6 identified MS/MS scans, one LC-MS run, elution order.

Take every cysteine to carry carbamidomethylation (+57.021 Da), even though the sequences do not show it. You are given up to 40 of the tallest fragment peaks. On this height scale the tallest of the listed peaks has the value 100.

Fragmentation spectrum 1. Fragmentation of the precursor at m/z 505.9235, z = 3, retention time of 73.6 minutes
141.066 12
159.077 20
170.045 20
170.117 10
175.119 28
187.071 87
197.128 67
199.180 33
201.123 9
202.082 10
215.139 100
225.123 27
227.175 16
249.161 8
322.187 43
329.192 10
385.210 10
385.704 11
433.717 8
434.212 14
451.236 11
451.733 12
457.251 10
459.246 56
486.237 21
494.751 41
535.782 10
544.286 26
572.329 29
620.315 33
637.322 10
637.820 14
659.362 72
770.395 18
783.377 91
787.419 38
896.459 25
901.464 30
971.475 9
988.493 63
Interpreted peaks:
175.12 → y1
322.19 → y2
459.25 → y3
572.33 → y4
659.36 → y5
787.42 → y6
901.46 → y7
451.24 → y7²⁺
988.49 → y8
494.75 → y8²⁺
544.29 → y9²⁺
637.32 → y11²⁺
770.40 → y6-NH3
385.21 → y6-H2O²⁺
385.70 → y6-NH3²⁺
971.48 → y8-NH3
486.24 → y8-NH3²⁺
225.12 → b2-H2O
215.14 → a2
159.08 → int. GE-CO
187.07 → int. GE
201.12 → int. SL
202.08 → int. SN
637.82 → y11²⁺+i
Assignment: EIGEVSNQSLHFR
Certainty: 0.99
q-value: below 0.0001; Observed mass: 1514.749 Da
Probably co-isolated: ILYYQGPR/2 at m/z 505.28, with b2 227.18, y3 329.19, y4 457.25, y5 620.32, y6 783.38, y7 896.46

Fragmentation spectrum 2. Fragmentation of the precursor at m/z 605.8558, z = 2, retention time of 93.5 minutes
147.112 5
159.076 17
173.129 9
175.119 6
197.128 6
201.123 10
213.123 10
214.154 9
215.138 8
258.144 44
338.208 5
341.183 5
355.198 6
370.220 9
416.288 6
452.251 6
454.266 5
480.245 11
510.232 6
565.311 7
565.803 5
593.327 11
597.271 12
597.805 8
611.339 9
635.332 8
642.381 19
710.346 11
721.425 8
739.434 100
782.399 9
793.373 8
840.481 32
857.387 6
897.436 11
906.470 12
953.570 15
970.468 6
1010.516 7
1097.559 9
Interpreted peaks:
147.11 → y1
416.29 → y4
642.38 → y6
739.43 → y7
370.22 → y7²⁺
840.48 → y8
953.57 → y9
159.08 → b2
258.14 → b3
721.43 → y7-H2O
454.27 → b5-H2O
197.13 → int. LT-H2O
215.14 → int. LT
480.25 → int. PPEGV
593.33 → int. PPEGVL
Assignment: TGVLTPPEGVLK
Certainty: 0.99
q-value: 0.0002; Observed mass: 1209.697 Da

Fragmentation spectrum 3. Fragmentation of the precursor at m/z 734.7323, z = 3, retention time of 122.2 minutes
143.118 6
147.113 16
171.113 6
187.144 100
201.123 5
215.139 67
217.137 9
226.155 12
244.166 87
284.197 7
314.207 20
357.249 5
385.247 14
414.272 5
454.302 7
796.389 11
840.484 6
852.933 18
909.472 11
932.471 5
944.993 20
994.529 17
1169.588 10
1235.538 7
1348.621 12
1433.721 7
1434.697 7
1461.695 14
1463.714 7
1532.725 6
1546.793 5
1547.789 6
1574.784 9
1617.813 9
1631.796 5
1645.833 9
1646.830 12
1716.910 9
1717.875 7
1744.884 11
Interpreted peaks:
147.11 → y1
244.17 → y2
357.25 → y3
414.27 → y4
796.39 → y14²⁺
852.93 → y15²⁺
909.47 → y16²⁺
944.99 → y17²⁺
994.53 → y18²⁺
215.14 → b2
314.21 → b3
385.25 → b4
226.16 → y2-H2O
187.14 → a2
143.12 → int. VA-CO
171.11 → int. VA
284.20 → int. LVA
Assignment: TLVAILENYQREDGSVGIPK
Certainty: 0.90
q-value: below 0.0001; Observed mass: 2201.175 Da

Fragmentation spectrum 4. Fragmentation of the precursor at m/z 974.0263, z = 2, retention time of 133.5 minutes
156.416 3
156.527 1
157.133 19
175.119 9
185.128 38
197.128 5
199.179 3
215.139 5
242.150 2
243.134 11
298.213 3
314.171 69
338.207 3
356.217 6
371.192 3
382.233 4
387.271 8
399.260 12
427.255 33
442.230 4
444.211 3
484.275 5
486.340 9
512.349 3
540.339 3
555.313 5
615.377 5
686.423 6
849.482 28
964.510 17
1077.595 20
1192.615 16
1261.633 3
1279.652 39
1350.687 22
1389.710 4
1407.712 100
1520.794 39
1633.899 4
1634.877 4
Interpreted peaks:
175.12 → y1
387.27 → y3
486.34 → y4
615.38 → y5
686.42 → y6
849.48 → y7
964.51 → y8
1077.60 → y9
1192.62 → y10
1279.65 → y11
1350.69 → y12
1407.71 → y13
1520.79 → y14
185.13 → b2
314.17 → b3
427.26 → b4
540.34 → b5
1261.63 → b12
1389.71 → y13-H2O
157.13 → a2
399.26 → a4
215.14 → int. LE-CO
242.15 → int. IGA
243.13 → int. LE
338.21 → int. LEI-H2O
356.22 → int. LEI
Assignment: ALEIIGASDIDYAEVLVR
Certainty: 0.99
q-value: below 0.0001; Observed mass: 1946.038 Da

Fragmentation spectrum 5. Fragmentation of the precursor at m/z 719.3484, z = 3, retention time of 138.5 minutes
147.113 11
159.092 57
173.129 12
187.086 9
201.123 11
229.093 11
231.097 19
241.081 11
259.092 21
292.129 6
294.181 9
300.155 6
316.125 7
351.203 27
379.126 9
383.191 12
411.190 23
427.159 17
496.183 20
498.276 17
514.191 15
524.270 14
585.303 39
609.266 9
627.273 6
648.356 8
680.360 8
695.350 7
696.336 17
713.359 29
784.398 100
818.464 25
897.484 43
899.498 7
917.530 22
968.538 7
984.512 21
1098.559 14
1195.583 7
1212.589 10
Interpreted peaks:
147.11 → y1
294.18 → y2
351.20 → y3
498.28 → y4
585.30 → y5
713.36 → y6
784.40 → y7
897.48 → y8
984.51 → y9
1098.56 → y10
1212.59 → y11
259.09 → b2
695.35 → y6-H2O
696.34 → y6-NH3
1195.58 → y11-NH3
241.08 → b2-H2O
427.16 → b3-H2O
514.19 → b4-H2O
627.27 → b5-H2O
231.10 → a2
173.13 → int. SL-CO
201.12 → int. SL
229.09 → int. NN
292.13 → int. SFG
300.16 → int. LEG
316.13 → int. NNS
159.09 → immonium W
Assignment: EEWSLEGLNNSLAQSFGFK
Certainty: 0.99
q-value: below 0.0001; Observed mass: 2155.023 Da

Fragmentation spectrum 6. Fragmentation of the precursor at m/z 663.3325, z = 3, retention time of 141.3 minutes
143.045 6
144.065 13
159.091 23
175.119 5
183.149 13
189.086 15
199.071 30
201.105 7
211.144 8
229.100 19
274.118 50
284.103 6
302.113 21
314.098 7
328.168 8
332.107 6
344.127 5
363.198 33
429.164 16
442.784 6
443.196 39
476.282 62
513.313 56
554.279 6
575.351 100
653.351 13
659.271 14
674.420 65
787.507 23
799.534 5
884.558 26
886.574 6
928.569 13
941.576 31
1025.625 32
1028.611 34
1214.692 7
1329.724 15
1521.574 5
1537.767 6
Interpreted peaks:
175.12 → y1
363.20 → y3
476.28 → y4
575.35 → y5
674.42 → y6
787.51 → y7
884.56 → y8
442.78 → y8²⁺
941.58 → y9
1028.61 → y10
1214.69 → y11
1329.72 → y12
332.11 → b3
429.16 → b4
659.27 → b6
199.07 → b2-H2O
314.10 → b3-H2O
189.09 → a2
183.15 → int. PL-CO
201.11 → int. PM-CO
211.14 → int. PL
229.10 → int. PM
274.12 → int. WS
302.11 → int. DW
328.17 → int. PMV
344.13 → int. DPM
443.20 → int. DPMV
159.09 → immonium W
Assignment: DTDPMVDWSGPLVVLTSR
Certainty: 0.99
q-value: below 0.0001; Observed mass: 1986.976 Da

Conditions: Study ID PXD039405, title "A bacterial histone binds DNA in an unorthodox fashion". Sample conditions: organism: Bdellovibrio bacteriovorus; material: cells; extract: whole cell extract; method: Q Exactive, HCD, 120 min gradient. Digestion of the proteins employed trypsin. Fragmentation method: HCD.